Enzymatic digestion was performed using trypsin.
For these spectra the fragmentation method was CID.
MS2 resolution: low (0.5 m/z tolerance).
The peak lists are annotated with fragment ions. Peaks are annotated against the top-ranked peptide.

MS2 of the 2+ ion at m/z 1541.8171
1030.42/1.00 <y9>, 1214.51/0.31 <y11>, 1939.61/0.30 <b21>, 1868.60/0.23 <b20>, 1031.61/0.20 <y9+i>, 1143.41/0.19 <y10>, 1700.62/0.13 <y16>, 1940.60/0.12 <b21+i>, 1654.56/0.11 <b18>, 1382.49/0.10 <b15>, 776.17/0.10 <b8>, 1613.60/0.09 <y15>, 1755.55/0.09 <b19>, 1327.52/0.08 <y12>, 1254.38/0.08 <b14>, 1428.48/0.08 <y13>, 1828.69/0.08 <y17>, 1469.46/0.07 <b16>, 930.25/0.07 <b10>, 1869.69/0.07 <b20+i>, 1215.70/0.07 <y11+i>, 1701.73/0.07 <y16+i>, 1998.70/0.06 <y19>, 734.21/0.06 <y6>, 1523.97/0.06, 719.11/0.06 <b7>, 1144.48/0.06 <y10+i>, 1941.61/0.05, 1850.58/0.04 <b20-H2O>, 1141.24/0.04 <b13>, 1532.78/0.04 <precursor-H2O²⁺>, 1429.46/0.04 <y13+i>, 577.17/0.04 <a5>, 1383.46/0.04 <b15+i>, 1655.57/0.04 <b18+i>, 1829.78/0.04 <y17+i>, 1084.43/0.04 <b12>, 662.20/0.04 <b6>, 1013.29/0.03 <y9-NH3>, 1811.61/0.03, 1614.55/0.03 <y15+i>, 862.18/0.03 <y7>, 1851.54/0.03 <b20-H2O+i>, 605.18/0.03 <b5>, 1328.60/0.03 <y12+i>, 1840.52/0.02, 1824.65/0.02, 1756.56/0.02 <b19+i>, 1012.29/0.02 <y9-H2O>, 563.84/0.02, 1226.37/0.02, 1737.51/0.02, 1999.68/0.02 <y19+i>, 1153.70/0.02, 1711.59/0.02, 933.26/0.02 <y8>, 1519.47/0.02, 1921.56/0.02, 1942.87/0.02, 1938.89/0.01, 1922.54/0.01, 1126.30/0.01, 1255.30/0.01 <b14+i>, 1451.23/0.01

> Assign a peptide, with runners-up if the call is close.
[+229.1629]-GGGGFGGGPGPGGLQSGQTIALPAQGLIEFR (0.99)

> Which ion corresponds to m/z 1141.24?
The peak at m/z 1141.24 belongs to b13, i.e. the first 13 residues (GGGGFGGGPGPGG), charge 1+.